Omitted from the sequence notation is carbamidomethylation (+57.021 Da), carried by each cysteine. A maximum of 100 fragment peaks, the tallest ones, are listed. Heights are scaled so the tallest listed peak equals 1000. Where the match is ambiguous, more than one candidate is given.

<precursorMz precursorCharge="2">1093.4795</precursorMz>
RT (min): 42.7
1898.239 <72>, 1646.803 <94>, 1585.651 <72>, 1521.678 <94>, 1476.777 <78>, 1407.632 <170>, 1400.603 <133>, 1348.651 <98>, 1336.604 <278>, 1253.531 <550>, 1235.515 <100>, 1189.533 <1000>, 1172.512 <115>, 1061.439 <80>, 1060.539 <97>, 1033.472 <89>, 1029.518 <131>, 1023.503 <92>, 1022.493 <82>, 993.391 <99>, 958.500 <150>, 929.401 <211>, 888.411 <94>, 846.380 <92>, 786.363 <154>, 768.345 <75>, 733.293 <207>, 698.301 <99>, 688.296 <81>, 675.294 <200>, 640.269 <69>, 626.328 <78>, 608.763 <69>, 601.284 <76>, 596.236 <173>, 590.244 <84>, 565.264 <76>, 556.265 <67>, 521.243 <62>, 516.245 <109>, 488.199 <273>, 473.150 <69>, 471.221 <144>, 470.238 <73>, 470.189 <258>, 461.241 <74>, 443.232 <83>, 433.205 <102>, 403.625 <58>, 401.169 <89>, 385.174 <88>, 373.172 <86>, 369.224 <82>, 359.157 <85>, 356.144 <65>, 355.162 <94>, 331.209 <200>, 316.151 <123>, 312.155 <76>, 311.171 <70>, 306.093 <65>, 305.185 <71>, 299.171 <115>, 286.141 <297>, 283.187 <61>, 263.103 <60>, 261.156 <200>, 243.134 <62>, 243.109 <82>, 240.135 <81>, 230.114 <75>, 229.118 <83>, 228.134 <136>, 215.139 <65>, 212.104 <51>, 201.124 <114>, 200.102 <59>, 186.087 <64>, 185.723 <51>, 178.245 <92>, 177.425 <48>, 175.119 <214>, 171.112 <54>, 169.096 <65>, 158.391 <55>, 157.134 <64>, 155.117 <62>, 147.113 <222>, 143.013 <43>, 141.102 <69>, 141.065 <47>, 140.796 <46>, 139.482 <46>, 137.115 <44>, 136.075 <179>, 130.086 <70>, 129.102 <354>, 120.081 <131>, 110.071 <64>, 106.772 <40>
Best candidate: SDLGDLNAFPYM[+15.9949]LHM[+31.9898]GDNK
Probability correct: 85%
Competing matches: none close
Chemical formula: C93H140N24O33S2; Monoisotopic mass: 2184.9456 Da; Mass error: -0.5 ppm; Bonds covered: 12 of 18; Protein match: TerD domain-containing protein (CUB97_09260, A0A2M8MB32); Location: 65-83; Taxon: Prevotella intermedia; Observed mass: 2184.944 Da; Residues the ladder does not order: S1-L3, N7-A8, P10-M12, G16-D17
Fragment ions:
y1	147.11
y2	261.16
y4	433.21
y5	596.24
y6	733.29
y7	846.38
y10	1253.53
y11	1400.60
b3	316.15
b4	373.17
b5	488.20
b6	601.28
b8	786.36
y1-H2O	129.10
y1-NH3	130.09
y3-NH3	359.16
y10-CH4SO	1189.53
y10-H2O	1235.52
y11-CH4SO	1336.60
y12-CH4SO	1407.63
y13-CH4SO	1521.68
b4-H2O	355.16
b5-H2O	470.19
b7-NH3	698.30
DLG internal	286.14
LNA internal	299.17
DLGD internal	401.17
PYM[+15.9949]L internal	521.24
Imm-H	110.07
Imm-F	120.08
Imm-Y	136.08

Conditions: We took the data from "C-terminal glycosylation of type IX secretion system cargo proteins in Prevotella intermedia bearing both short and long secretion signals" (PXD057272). This sample is of Prevotella intermedia ATCC 25611 = DSM 20706 origin. The sample: strain: ATCC 25611; medium: brain-heart infusion and tryptic soy broth with hemin, vitamin K and cysteine; time: 24 h growth. The proteins were cleaved with trypsin. Data were collected on Orbitrap Fusion Lumos.